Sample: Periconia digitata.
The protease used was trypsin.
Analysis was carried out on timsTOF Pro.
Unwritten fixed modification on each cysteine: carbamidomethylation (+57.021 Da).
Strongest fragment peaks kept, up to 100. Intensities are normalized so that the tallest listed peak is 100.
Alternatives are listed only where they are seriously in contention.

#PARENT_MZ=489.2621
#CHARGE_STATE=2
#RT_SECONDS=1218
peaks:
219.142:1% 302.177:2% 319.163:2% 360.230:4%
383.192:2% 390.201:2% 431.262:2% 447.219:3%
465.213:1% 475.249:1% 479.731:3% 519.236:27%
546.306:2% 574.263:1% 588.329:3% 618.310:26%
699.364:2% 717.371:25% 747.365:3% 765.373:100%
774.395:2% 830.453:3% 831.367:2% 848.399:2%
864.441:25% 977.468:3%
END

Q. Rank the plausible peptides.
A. {"IVFVAEDGK": "99%"}

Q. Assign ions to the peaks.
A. 319.163 y3; 360.230 b3; 383.192 y7^2+; 447.219 FVAE internal; 519.236 y5; 618.310 y6; 747.365 y7-18; 765.373 y7; 774.395 b7; 864.441 y8
Probably co-isolated: FIELAEQK, charge 2, m/z 489.26; its peaks: 390.201 b3; 475.249 y4; 588.329 y5; 717.371 y6; 830.453 y7